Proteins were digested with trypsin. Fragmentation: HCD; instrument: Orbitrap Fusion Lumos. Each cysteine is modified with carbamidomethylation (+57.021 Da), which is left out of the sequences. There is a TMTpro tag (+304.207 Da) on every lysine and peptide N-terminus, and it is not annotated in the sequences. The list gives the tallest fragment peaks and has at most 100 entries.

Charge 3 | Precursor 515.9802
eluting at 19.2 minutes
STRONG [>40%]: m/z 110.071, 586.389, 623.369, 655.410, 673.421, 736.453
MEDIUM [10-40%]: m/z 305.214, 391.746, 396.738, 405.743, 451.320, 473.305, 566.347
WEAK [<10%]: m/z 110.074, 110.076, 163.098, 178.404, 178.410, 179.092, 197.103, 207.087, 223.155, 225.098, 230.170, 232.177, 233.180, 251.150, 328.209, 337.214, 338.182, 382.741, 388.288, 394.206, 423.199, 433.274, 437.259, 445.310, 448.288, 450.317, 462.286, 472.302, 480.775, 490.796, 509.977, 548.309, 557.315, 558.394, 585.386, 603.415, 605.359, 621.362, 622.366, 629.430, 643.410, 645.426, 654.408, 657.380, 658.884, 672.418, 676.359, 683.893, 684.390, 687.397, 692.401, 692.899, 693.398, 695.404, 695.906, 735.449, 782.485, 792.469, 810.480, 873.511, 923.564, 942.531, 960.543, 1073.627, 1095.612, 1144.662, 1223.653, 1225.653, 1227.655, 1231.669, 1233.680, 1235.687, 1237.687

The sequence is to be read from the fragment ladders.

With a charge of 3+, the precursor at m/z 515.9802 amounts to 1544.919 Da as a neutral molecule.

y ions: C-terminus first, starting mass water plus a proton (19.018):
y1 451.320: +432.302 = K(+304.21)
y2 566.347: +115.027 = D
y3 623.369: +57.022 = G
y4 736.453: +113.084 = L/I
y5 873.511: +137.058 = H
y6 960.543: +87.032 = S
y7 1073.627: +113.084 = L/I
y8 1144.662: +71.035 = A
Gap between the last y ion and the whole peptide (MH+): 401.26 = P with the terminal +304.21

b ions: N-terminus first, starting mass one proton (1.007):
b2 473.305: +472.298 = a gap that may be A + P, after taking off the terminal +304.21 (this step gives no order)
b3 586.389: +113.084 = L/I
b4 673.421: +87.032 = S
b5 810.480: +137.059 = H
b6 923.564: +113.084 = L/I
b8 1095.612: +172.048 = a gap that may be D + G (this step gives no order)
Remainder from the last b ion to MH+ minus water: 432.30 = K(+304.21)

The peptide comes out as PALSHLGDK, calculated mass 1544.917 Da. Telling L from I takes more than these masses.

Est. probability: 99%
Ions assigned: {"immonium H": 110.07, "int(SH-CO)": 197.10, "int(SH-H2O)": 207.09, "int(HL-CO)": 223.16, "int(SH)": 225.10, "int(HL)": 251.15, "intact tag": 305.21, "int(LSH)": 338.18, "b5-H2O 2+": 396.74, "b5 2+": 405.74, "int(HLGD)": 423.20, "y5 2+": 437.26, "a2": 445.31, "y1": 451.32, "b6 2+": 462.29, "b2": 473.31, "y6 2+": 480.78, "b7 2+": 490.80, "parent-H2O 3+": 509.98, "b8 2+": 548.31, "a3": 558.39, "y2": 566.35, "b3": 586.39, "y3-H2O": 605.36, "y3": 623.37, "a4": 645.43, "b4-H2O": 655.41, "b4": 673.42, "y4": 736.45, "a5": 782.49, "b5-H2O": 792.47, "b5": 810.48, "y5": 873.51, "b6": 923.56, "y6-H2O": 942.53, "y6": 960.54, "y7": 1073.63, "b8": 1095.61, "y8": 1144.66}